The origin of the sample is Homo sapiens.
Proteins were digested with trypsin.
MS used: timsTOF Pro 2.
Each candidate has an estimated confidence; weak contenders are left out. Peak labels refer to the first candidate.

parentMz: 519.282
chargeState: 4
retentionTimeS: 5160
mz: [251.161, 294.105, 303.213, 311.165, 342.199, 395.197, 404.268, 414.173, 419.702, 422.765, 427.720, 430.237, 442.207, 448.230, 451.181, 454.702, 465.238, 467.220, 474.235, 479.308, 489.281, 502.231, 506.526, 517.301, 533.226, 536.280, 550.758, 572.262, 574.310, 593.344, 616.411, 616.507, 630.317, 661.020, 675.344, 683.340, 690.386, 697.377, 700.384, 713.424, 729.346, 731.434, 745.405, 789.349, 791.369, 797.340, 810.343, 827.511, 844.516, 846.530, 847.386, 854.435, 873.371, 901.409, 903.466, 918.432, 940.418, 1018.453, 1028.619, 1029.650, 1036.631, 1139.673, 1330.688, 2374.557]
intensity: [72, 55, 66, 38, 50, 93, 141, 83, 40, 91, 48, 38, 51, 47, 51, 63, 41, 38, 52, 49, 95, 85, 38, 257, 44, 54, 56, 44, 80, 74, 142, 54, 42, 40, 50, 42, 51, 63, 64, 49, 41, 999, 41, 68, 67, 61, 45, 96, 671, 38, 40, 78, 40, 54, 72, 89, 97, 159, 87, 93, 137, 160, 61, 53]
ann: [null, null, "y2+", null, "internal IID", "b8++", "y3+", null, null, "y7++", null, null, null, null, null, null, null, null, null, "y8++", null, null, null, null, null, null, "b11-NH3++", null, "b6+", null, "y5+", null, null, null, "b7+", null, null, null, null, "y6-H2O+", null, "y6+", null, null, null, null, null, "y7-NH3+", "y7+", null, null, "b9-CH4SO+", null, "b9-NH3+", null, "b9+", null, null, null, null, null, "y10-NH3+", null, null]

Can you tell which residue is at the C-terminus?
Arginine (R).

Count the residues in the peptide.
Peptide length = 19 residues.

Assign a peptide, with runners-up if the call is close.
AM(ox)KGIGTNEQAIIDVLTKR
Estimated confidence: 0.99

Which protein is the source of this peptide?
Annexin A8 (ANXA8, P13928), residues 33 to 51; it is shared, with other genes numbering 1.